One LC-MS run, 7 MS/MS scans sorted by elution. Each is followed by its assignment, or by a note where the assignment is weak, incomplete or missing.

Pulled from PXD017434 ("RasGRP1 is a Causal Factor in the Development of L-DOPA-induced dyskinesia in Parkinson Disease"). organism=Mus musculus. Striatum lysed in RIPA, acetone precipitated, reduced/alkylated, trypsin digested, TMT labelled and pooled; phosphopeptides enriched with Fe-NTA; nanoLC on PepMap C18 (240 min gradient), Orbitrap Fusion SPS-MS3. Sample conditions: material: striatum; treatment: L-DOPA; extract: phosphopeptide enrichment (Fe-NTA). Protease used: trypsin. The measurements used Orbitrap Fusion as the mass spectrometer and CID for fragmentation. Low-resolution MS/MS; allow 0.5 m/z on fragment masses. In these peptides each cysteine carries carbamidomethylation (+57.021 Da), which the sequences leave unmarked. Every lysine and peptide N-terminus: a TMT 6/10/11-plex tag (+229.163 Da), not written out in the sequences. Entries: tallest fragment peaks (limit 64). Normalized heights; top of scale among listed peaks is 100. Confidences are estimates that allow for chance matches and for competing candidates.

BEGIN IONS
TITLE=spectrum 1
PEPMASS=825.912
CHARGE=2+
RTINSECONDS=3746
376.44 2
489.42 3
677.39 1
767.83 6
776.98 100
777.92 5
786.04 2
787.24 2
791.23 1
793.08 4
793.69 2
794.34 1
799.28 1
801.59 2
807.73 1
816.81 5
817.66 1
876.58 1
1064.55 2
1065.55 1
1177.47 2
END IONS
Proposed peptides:
1. TCSVS[+79.9663]SSGSIK | 55%
2. TCSVSS[+79.9663]SGSIK | 10%
3. TCSVSSS[+79.9663]GSIK | 10%
4. TCSVSSSGS[+79.9663]IK | 5%
5. other | 20%
Ion assignments for the leading candidate: [(376.44, "y1"), (489.42, "y2"), (776.98, "p-H3PO4^2"), (816.81, "p-H2O^2"), (876.58, "y7-H3PO4"), (1064.55, "b9-H3PO4"), (1065.55, "b9-H3PO4 M+1")]

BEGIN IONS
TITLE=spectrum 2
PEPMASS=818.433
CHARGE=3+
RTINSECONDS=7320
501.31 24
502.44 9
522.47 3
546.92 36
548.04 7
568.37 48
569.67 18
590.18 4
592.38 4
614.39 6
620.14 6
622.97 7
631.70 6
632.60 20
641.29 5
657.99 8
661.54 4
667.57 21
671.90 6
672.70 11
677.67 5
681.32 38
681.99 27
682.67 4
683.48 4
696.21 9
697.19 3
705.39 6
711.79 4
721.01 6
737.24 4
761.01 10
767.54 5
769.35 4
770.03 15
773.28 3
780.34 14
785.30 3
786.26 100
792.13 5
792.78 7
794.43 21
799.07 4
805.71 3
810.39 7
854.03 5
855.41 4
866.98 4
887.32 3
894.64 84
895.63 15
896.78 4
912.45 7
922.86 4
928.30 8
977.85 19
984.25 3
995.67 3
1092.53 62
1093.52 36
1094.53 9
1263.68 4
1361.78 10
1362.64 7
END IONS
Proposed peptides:
1. RLSPPGGSGS[+79.9663]GVPGGGPLLPTAGR | 55%
2. RLSPPGGS[+79.9663]GSGVPGGGPLLPTAGR | 25%
3. RLS[+79.9663]PPGGSGSGVPGGGPLLPTAGR | 10%
Ion assignments for the leading candidate: [(501.31, "y5"), (502.44, "y5 M+1"), (546.92, "y12^2"), (568.37, "b3-H2O"), (614.39, "y6"), (632.60, "b12-H3PO4^2"), (681.32, "b12^2"), (683.48, "b4"), (780.34, "y17^2 or b5"), (786.26, "p-H3PO4^3"), (894.64, "b7"), (895.63, "b7 M+1"), (928.30, "b19-H3PO4^2"), (977.85, "y22^2"), (995.67, "y11"), (1092.53, "y12"), (1093.52, "y12 M+1"), (1263.68, "b12-H3PO4"), (1361.78, "b12"), (1362.64, "b12 M+1")]

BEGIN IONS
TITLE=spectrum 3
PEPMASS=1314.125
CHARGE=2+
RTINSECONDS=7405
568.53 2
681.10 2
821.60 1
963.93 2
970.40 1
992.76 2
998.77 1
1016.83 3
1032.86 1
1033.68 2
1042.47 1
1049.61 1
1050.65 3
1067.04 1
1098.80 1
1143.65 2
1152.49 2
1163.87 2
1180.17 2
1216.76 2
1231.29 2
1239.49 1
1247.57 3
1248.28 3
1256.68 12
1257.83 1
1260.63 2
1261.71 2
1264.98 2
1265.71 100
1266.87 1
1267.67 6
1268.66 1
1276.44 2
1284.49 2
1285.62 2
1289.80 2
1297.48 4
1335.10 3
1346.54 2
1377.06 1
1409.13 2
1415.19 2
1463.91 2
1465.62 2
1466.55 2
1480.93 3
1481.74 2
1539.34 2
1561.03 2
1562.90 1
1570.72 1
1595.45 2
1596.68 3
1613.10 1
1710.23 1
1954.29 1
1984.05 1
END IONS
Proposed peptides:
1. SHNAS[+79.9663]IIDMGEESENQLSK | 60%
2. S[+79.9663]HNASIIDMGEESENQLSK | 25%
3. other | 15%
Ion assignments for the leading candidate: [(1033.68, "b17-H3PO4^2"), (1180.17, "b9-H3PO4"), (1595.45, "y12")]

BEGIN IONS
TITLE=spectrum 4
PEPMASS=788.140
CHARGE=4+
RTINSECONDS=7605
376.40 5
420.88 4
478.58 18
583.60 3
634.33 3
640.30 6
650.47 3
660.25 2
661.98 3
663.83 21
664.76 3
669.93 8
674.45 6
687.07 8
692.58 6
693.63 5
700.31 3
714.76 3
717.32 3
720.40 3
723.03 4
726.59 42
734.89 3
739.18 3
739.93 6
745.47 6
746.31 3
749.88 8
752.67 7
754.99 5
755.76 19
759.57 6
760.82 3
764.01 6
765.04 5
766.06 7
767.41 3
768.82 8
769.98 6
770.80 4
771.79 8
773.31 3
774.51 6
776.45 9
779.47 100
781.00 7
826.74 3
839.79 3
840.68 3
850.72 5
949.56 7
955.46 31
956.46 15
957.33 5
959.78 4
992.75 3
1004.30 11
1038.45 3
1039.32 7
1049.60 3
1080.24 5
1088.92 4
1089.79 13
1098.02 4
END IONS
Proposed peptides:
1. MAPTPIPTRS[+79.9663]PSDSSTASTPIAEQIER | 30%
2. MAPTPIPTRSPSDSSTAST[+79.9663]PIAEQIER | 15%
3. MAPTPIPTRSPSDSS[+79.9663]TASTPIAEQIER | 10%
4. MAPTPIPTRSPS[+79.9663]DSSTASTPIAEQIER | 10%
5. other | 35%
Ion assignments for the leading candidate: [(478.58, "y8^2"), (674.45, "y5"), (955.46, "y8"), (956.46, "y8 M+1"), (1004.30, "b17^2")]

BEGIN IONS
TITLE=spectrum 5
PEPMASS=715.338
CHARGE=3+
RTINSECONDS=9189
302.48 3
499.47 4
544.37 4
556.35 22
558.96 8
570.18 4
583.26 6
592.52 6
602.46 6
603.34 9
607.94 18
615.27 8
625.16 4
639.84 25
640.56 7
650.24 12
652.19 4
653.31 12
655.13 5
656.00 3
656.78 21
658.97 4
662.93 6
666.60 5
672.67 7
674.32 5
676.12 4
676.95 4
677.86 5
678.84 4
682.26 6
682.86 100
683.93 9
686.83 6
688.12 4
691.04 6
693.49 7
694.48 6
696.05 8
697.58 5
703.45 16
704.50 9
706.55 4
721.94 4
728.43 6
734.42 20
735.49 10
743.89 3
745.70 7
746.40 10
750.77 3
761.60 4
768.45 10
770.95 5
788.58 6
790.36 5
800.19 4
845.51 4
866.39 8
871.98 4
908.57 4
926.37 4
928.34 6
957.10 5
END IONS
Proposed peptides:
1. SAVS[+79.9663]PDLHIT[+79.9663]PIYEGR | 85%
2. S[+79.9663]AVSPDLHIT[+79.9663]PIYEGR | 10%
Ion assignments for the leading candidate: [(556.35, "b4-H3PO4"), (639.84, "y10^2"), (653.31, "b5-H3PO4"), (656.78, "b10-H3PO4^2"), (682.86, "p-H3PO4^3"), (734.42, "y6"), (735.49, "y6 M+1"), (768.45, "b6-H3PO4"), (866.39, "b6")]

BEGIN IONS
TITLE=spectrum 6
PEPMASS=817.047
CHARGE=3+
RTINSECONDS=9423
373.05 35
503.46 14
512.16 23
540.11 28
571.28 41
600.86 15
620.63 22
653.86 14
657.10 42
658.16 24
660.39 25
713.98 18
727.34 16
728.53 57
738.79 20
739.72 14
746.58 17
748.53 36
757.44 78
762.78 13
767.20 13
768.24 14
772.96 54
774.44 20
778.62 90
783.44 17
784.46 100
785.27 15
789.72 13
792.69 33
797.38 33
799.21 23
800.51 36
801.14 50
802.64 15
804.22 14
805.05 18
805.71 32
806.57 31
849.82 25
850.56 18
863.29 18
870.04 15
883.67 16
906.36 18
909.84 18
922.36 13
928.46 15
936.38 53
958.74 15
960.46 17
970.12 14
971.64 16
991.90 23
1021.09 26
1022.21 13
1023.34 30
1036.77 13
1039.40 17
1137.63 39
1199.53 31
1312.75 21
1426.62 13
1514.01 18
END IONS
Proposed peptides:
1. YFPSSCLDLNSPTS[+79.9663]PTPTR | 75%
2. YFPSSCLDLNSPT[+79.9663]SPTPTR | 20%
Ion assignments for the leading candidate: [(373.05, "y3"), (512.16, "y9^2 or a2"), (540.11, "b2"), (571.28, "y5"), (657.10, "b9^2"), (713.98, "b10^2"), (748.53, "b11-H2O^2"), (757.44, "b11^2"), (783.44, "a5"), (784.46, "p-H3PO4^3"), (805.71, "b12^2"), (863.29, "y15^2"), (936.38, "y8"), (1023.34, "y9"), (1039.40, "b16^2 or y10-H3PO4"), (1137.63, "y10"), (1199.53, "b8"), (1312.75, "b9"), (1426.62, "b10")]

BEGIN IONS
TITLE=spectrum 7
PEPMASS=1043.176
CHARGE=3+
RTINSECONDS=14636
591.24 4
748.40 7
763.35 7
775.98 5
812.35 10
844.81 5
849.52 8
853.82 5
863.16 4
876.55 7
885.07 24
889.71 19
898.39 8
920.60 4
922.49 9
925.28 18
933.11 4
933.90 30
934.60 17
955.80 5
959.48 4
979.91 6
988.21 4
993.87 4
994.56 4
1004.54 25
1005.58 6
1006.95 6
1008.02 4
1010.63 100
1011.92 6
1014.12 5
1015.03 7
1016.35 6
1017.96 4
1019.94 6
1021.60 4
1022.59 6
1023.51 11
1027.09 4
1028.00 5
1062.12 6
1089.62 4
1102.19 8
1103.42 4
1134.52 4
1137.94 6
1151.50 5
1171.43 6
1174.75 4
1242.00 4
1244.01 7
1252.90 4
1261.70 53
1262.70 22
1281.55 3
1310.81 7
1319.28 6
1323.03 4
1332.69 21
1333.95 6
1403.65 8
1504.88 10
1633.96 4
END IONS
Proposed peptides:
1. RLSLES[+79.9663]EGANEGATAAPELSALEEAFR | 55%
2. RLS[+79.9663]LESEGANEGATAAPELSALEEAFR | 35%
Ion assignments for the leading candidate: [(748.40, "b11^2"), (763.35, "b13-H3PO4^2"), (812.35, "b13^2"), (849.52, "b15-H3PO4^2"), (863.16, "b14^2"), (885.07, "b16-H3PO4^2"), (889.71, "b15-H2O^2"), (898.39, "b15^2"), (922.49, "y8"), (925.28, "b16-H2O^2 or b16-NH3^2"), (933.90, "b16^2"), (1010.63, "p-H3PO4^3"), (1261.70, "y11"), (1262.70, "y11 M+1"), (1319.28, "b24-H3PO4^2"), (1332.69, "y12"), (1403.65, "y13 or b25^2"), (1504.88, "y14")]